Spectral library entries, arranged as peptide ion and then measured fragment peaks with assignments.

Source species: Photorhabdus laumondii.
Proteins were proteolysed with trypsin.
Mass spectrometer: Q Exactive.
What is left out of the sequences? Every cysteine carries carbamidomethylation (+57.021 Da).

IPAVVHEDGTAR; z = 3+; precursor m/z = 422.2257
98.061 3
102.056 7 E immonium
110.072 31 H immonium
112.087 2 R-NH3 immonium
120.081 9
128.107 2
129.103 19
130.087 3
136.076 10
141.102 21 internal-PA-CO
143.118 8 internal-AV-CO
147.113 6
158.093 3 y_1-NH3
166.061 2
169.097 46 internal-PA
169.134 2
171.113 12 internal-AV
171.149 3
173.129 5
175.119 14 y_1
183.150 8 a_2
187.107 4
211.145 5 b_2
217.082 3
219.150 3
237.135 6 internal-VH
238.652 7
246.156 3 y_2
252.650 15
267.109 2 internal-HE
268.166 34 internal-PAV
303.174 4
316.150 2
317.173 6
336.203 3 internal-VVH
339.239 8
367.235 10 internal-PAVV
374.685 6
378.529 6
382.134 2 internal-HED
384.532 100 y_11(3+)
386.214 5 y_4-H2O
393.181 51 y_7(2+)
404.226 25 y_4
407.240 3 internal-AVVH
442.715 33 y_8(2+)
476.302 4
492.250 29 y_9(2+)
504.298 7 internal-PAVVH
518.761 3 y_10-H2O(2+)
519.253 24 y_5
527.768 62 y_10(2+)
533.287 3
536.282 2
567.288 2 y_11-H2O(2+)
576.295 50 y_11(2+)
582.802 2
630.286 2 y_6-H2O
648.295 38 y_6
740.362 2
785.355 45 y_7
884.424 22 y_8
983.492 7 y_9
1054.529 3 y_10
Probability: 99%

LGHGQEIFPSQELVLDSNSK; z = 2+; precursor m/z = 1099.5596
195.088 7 internal-GH
234.145 10 y_2
280.104 3
290.161 7 b_3-H2O
308.172 32 b_3
323.147 3 internal-HGQ
348.188 10 y_3
365.193 14 b_4
382.218 6
435.220 37 y_4
442.193 4 internal-PSQE
452.189 5 internal-HGQE
493.252 23 b_5
550.246 30 y_5
555.277 6 internal-PSQEL
565.273 7
594.300 7 a_6
604.284 7 b_6-H2O
605.271 5 b_6-NH3
622.295 48 b_6
646.308 3 y_6-NH3
654.346 7 internal-PSQELV
662.319 6 b_12(2+)
663.330 47 y_6
707.384 16 a_7
712.341 10
717.368 10 b_7-H2O
718.361 7 b_7-H2O iso1
735.378 63 b_7
762.399 18 y_7
767.429 4
769.361 9
801.414 4
837.424 3
854.452 14 a_8
864.435 11 b_8-H2O
875.484 12 y_8
882.447 92 b_8
1004.526 8 y_9
1005.997 5 y_18-NH3(2+)
1014.507 25 y_18(2+)
1029.525 4
1043.021 5 y_19(2+)
1082.040 4
1090.555 18 prec-H2O(2+)
1091.051 32 prec-NH3(2+)
1132.586 5 y_10
1194.594 4 b_11
1219.617 8 y_11
1298.658 6 y_12-H2O
1299.649 9 y_12-NH3
1316.670 100 y_12
1323.632 8 b_12
1436.715 10 b_13
1445.734 4 y_13-H2O
1446.721 6 y_13-NH3
1463.739 51 y_13
1535.784 15 b_14
1576.822 18 y_14
1648.873 7 b_15
1705.868 10 y_15
1763.897 8 b_16
1833.927 4 y_16
1890.951 15 y_17
Probability: 99%

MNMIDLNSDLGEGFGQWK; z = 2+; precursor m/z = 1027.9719
147.113 5 y_1
159.092 4 W immonium
199.181 5
201.070 6
216.081 3
217.137 7 internal-MI-CO
218.096 6 a_2
227.103 8
227.176 6
229.065 6 b_2-NH3
245.132 3 internal-MI
246.091 100 b_2
298.212 5
318.149 48
322.188 8
333.192 15 y_2
340.187 4
349.136 5 a_3
359.175 7 internal-NMI
360.106 4 b_3-NH3
360.160 11 internal-MID
377.132 62 b_3
445.193 9
461.251 4 y_3
462.218 6 a_4
474.202 10 internal-NMID
490.215 6 b_4
518.273 21 y_4
585.216 4
588.214 5 b_5-NH3
605.242 14 b_5
634.322 6
665.343 6 y_5
673.303 4
722.363 28 y_6
732.295 5
831.405 4
845.376 4
849.411 4
851.407 8 y_7
908.427 34 y_8
929.441 4
944.487 9
960.400 5
962.496 10
986.984 4
1021.511 20 y_9
1136.537 12 y_10
1204.593 7
1205.582 5
1223.573 25 y_11
1270.574 5
1320.594 7 y_12-NH3
1334.646 3
1337.616 33 y_12
1417.637 4
1432.812 3
1450.699 15 y_13
1518.687 5
1548.707 8 y_14-NH3
1560.859 3
1565.727 35 y_14
1678.813 10 y_15
1706.797 4
Probability: 99%

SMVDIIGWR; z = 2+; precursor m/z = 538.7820
84.045 2
86.097 28 L/I immonium
87.056 5
101.072 3
104.053 5 M immonium
120.081 2
136.076 2
143.082 80
158.092 3 y_1-NH3
159.092 2 W immonium
171.076 2
175.119 15 y_1
185.165 5
187.108 3 internal-VD-CO
191.085 100 a_2
199.181 2
201.124 2 internal-DI-CO
203.121 5 internal-MV-CO
213.160 2
215.103 7 internal-VD
219.080 80 b_2
229.119 2 internal-DI
231.116 2 internal-MV
242.150 2
244.108 4 internal-GW
273.127 2
298.141 2
318.148 8 b_3
328.186 6 internal-VDI
344.173 2 y_2-NH3
346.144 3 internal-MVD
354.165 2
361.199 4 y_2
401.192 5 y_3-NH3
415.167 2 b_4-H2O
418.220 36 y_3
423.249 3
429.182 2
433.175 13 b_4
514.276 4 y_4-NH3
518.264 3 a_5
528.250 2 b_5-H2O
531.304 41 y_4
546.260 3 b_5
621.353 2
622.355 3
644.388 37 y_5
734.436 3
735.443 4
759.415 75 y_6
858.483 73 y_7
862.499 2
863.500 3
Probability: 99%